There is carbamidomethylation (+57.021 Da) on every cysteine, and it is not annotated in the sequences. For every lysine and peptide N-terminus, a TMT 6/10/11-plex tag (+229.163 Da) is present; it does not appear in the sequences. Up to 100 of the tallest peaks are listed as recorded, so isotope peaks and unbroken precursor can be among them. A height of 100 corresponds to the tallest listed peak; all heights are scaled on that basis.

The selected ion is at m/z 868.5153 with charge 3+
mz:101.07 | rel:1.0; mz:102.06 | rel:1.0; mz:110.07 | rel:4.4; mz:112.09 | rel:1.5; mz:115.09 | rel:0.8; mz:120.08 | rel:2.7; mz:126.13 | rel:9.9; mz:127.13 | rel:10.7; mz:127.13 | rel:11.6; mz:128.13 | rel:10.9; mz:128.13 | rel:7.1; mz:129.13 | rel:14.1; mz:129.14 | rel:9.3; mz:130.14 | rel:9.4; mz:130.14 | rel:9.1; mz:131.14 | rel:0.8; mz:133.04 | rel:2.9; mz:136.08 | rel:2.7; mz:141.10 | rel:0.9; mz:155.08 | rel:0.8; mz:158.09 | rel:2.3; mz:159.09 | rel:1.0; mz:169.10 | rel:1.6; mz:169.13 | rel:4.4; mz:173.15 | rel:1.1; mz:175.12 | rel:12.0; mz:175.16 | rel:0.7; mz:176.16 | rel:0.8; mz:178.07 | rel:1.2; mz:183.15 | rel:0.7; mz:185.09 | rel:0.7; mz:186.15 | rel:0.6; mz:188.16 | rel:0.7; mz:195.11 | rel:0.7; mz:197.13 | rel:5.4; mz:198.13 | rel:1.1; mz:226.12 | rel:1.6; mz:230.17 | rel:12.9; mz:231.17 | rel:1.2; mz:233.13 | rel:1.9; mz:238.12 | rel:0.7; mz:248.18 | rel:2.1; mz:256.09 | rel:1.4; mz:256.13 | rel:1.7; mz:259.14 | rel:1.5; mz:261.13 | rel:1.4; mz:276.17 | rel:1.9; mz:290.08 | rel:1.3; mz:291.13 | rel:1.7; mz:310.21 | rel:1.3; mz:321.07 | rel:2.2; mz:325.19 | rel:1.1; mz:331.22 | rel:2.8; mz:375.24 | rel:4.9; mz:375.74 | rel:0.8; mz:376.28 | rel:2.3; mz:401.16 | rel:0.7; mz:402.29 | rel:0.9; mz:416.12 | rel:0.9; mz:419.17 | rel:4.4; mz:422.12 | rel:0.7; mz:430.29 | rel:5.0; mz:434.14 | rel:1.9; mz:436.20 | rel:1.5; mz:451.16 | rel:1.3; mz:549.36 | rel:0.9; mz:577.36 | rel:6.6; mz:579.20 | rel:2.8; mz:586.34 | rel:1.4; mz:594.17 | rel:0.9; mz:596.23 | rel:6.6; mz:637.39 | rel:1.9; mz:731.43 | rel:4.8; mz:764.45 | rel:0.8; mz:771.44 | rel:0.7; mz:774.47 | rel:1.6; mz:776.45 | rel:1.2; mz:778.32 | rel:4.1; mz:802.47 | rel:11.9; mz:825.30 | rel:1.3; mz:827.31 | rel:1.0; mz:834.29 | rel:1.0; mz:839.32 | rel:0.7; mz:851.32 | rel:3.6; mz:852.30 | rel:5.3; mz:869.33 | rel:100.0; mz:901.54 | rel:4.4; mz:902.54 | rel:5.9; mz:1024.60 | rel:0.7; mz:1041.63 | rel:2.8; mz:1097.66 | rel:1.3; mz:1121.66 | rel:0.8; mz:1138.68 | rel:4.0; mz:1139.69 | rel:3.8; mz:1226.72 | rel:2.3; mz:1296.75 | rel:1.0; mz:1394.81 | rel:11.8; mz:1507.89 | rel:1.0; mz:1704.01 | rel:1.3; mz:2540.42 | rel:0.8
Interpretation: TVFPGAVPVLPASPPPKDSLR - very high
Molecular formula: C116[13C]8H201N27[15N]2O31
Mass error: -0.4 ppm
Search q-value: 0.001
Measured neutral mass: 2602.524 Da
Order taken from the database: P4-G5, P8-V9, L10-P11, A12-S13, P15-D18, S19-L20
Matched peaks: y(1)+ = 175.12, y(3)+ = 375.24, y(7)+ = 1041.63, y(8)+ = 1138.68, y(10)+ = 1296.75, b(1)+ = 331.22, b(2)+ = 430.29, b(3)+ = 577.36, b(5)+ = 731.43, b(6)+ = 802.47, b(7)+ = 901.54, b(9)+ = 1097.66, y(1)-NH3+ = 158.09, y(7)-NH3+ = 1024.60, y(8)-NH3+ = 1121.66, a(2)+ = 402.29, a(3)+ = 549.36, a(6)+ = 774.47, internal PGA = 226.12, internal PAS-H2O = 238.12, internal PAS = 256.13, internal PVL = 310.21, internal PGAV = 325.19, internal PPPKD = 764.45, immonium R-NH3 = 112.09, immonium F = 120.08, cleaved tag = 230.17, tag reporter = 126.13, tag reporter = 127.13, tag reporter = 127.13, tag reporter = 128.13, tag reporter = 128.13, tag reporter = 129.13, tag reporter = 129.14, tag reporter = 130.14, tag reporter = 130.14, tag reporter = 131.14, cleaved tag isotope = 231.17, y(8)+ isotope = 1139.69

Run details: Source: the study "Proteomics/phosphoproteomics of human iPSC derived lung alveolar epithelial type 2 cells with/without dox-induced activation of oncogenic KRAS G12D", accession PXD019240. The sample under study is from Homo sapiens. Sample conditions: strain: iPSC line with NKX2-1 GFP and SFTPC tdTomato reporters; material: iPSC-derived alveolar epithelial type 2 cells; genotype: doxycycline-inducible KRAS G12D in AAVS1; extract: whole proteome; tmt mix: doxycycline vs vehicle. The peptides come from proteins digested with trypsin. Tandem mass spectra were obtained on Q Exactive HF-X. Fragments with a clear isotope pattern were recalculated as singly charged ions.